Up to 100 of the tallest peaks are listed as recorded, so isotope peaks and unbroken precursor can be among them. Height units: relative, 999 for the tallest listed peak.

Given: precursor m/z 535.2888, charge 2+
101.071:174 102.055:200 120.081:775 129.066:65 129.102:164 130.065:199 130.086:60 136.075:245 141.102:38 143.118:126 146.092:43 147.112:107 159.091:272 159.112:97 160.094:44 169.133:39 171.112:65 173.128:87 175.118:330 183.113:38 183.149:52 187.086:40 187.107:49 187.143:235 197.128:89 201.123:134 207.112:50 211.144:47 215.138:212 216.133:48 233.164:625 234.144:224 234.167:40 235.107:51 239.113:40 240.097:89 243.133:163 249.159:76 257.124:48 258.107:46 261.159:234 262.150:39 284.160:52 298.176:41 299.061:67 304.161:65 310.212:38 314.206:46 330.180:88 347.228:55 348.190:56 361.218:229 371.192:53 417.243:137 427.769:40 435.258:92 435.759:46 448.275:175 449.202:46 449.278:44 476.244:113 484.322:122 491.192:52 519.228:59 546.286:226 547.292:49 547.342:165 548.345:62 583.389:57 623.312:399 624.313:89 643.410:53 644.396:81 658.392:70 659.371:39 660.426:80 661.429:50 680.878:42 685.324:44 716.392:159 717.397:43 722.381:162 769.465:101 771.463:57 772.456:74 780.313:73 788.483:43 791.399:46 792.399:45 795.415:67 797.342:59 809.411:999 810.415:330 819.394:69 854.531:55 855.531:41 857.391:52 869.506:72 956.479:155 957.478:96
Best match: LFSVFDVSR - confident, 99%
PTMs: none | Calculated monoisotopic mass: 1068.5604 Da | Bond coverage: 8 of 8 | Source protein: Uncharacterized protein LOC116294065 (LOC116294065, A0A6P8HXQ8) | Protein positions: 130-138 | Stretches of unproven order: none
Assignments: y1 (175.118), y2 (262.150), y3 (361.218), y4 (476.244), y5 (623.312), y6 (722.381), y7 (809.411), y8 (956.479), b2 (261.159), b3 (348.190), y7-H2O (791.399), b3-H2O (330.180), a2 (233.164), int SVFD (449.202), imm(F) (120.081), a2 isotope (234.167), y5 isotope (624.313), y7-H2O isotope (792.399), y7 isotope (810.415), y8 isotope (957.478)
Probable co-eluting peptide: LEQQWEQLVTISK (3+, m/z 534.62): y1 (147.112), y2 (234.144), b2 (243.133), y3 (347.228), b3 (371.192), y4 (448.275), y5 (547.342), y6 (660.426), b5 (685.324), y7 (788.483)

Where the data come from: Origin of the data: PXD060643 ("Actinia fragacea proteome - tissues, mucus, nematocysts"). The sample comes from Actinia fragacea. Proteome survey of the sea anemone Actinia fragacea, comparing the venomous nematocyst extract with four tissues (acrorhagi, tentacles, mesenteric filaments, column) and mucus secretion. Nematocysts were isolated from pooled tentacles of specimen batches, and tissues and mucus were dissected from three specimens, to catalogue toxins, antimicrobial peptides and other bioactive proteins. The peptides result from digestion with trypsin. Spectra from Q Exactive HF.